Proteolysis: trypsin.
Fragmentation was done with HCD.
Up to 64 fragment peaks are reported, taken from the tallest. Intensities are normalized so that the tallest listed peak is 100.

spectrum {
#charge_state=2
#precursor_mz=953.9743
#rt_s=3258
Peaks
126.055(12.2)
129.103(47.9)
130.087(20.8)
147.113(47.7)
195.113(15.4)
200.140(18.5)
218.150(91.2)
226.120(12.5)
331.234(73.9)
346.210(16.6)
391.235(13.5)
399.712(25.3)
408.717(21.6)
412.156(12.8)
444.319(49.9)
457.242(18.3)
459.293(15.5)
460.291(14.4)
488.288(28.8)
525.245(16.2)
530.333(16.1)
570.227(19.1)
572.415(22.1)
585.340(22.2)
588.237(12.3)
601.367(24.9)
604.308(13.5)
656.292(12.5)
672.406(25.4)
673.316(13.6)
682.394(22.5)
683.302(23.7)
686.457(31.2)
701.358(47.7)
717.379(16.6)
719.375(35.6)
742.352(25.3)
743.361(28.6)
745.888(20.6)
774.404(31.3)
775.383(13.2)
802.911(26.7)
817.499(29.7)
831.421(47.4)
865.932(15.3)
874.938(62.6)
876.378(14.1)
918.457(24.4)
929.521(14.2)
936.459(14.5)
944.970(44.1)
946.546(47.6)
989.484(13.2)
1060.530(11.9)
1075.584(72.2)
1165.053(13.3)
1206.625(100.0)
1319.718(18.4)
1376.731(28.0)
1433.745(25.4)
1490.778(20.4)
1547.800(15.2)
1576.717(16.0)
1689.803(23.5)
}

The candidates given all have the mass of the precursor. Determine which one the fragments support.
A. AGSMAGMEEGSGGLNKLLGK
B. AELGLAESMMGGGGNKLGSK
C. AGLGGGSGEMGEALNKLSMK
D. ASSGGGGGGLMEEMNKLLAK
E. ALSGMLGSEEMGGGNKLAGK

D (ASSGGGGGGLMEEMNKLLAK).

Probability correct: 0.99
Assigned peaks:
- y1-H2O, 129.103
- y1-NH3, 130.087
- y1, 147.113
- y2-H2O, 200.140
- y2, 218.150
- y3, 331.234
- y4, 444.319
- b9-H2O, 570.227
- y5, 572.415
- b9, 588.237
- y6, 686.457
- y13^2, 717.379
- y14^2, 745.888
- y15^2, 774.404
- y16^2, 802.911
- y7, 817.499
- y17^2, 831.421
- y18-H2O^2, 865.932
- y18^2, 874.938
- y19^2, 918.457
- y8-NH3, 929.521
- precursor-H2O^2, 944.970
- y8, 946.546
- y9, 1075.584
- y10, 1206.625
- y11, 1319.718
- y12, 1376.731
- y13, 1433.745
- y14, 1490.778
- y15, 1547.800
- b17, 1576.717
- b18, 1689.803